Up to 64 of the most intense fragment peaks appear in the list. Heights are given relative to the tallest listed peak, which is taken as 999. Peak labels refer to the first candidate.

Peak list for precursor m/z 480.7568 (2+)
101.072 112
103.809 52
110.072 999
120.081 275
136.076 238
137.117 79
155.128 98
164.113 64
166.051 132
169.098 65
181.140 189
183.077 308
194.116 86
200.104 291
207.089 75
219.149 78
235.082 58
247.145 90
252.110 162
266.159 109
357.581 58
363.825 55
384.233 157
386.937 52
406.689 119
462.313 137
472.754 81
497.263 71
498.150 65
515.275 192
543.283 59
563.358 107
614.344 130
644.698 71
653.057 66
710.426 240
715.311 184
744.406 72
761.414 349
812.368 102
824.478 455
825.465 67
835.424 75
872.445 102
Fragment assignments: imm(Q) = 101.072 | imm(F) = 120.081 | y1-H2O = 137.117 | y1 = 155.128 | b2-NH3 = 183.077 | b2 = 200.104 | y2-NH3 = 266.159 | y3 = 384.233 | y4-H2O = 497.263 | y4 = 515.275 | y5 = 614.344 | y6 = 761.414 | y7-NH3 = 872.445
Possible sequences: {"AQFVMTQK[Label:13C(6)15N(2)]": "99%"}
PTMs: a heavy SILAC label on K8
Elemental formula: C36[13C]6H69N9[15N]2O12S
Matched intensity: 34%
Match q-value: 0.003
From protein: Telomere length regulation protein TEL2 homolog (TELO2, Q9Y4R8)
Position in protein: 295-302
Protein's organism: Homo sapiens
Neutral mass: 959.499 Da
Order not fixed by the main ion series: A1-Q2, T6-Q7

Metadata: Sample species: Homo sapiens. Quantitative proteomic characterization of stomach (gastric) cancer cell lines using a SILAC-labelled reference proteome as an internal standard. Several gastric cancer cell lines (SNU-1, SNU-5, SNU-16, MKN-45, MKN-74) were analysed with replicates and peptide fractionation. Recorded for this sample: strain: MKN-74; material: cells; health: stomach cancer; fraction: fraction 7. Protease used: trypsin. Data were collected with HCD fragmentation on Q Exactive.